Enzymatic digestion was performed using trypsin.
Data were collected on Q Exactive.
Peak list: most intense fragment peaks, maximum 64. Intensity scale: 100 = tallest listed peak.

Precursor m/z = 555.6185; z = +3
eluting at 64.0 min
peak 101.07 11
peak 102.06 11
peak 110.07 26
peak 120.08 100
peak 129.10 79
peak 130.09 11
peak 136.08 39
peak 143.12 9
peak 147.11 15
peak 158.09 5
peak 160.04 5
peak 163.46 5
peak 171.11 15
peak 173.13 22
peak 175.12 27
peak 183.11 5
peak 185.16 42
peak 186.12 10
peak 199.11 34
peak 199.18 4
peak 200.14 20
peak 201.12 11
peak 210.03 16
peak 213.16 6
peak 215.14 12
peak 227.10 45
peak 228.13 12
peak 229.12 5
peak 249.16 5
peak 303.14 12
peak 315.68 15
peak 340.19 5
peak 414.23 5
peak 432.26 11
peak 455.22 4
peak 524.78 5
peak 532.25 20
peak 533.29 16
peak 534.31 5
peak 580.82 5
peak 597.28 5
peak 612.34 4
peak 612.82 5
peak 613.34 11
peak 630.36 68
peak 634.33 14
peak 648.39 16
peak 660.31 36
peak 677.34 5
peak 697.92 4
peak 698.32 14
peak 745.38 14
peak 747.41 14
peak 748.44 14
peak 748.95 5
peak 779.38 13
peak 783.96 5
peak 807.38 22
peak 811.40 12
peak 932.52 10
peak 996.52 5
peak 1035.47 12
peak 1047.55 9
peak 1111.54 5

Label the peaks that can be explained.
y1 +R (175.12), y4 +SGL (432.26), y6 +PT (630.36), y6(2+) (315.68), y7 +D (745.38), b4 (532.25), b5 +Q (660.31), b6 +F (807.38), y1-NH3 (158.09), y6-H2O (612.34), y6-NH3 (613.34), b2-NH3 (303.14), imm(Q) (101.07), imm(F) (120.08), imm(Y) (136.08)

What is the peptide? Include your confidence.
YRPDQFLDPTSGLR
Probability correct: 99%

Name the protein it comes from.
Mucin 4, cell surface associated (A0A4X1TNC5), residues 292 to 305 (other genes whose proteins hold it: 9).

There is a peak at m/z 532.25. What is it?
The ion observed at m/z 532.25 is b4. It represents the first 4 residues (YRPD), charge 1+.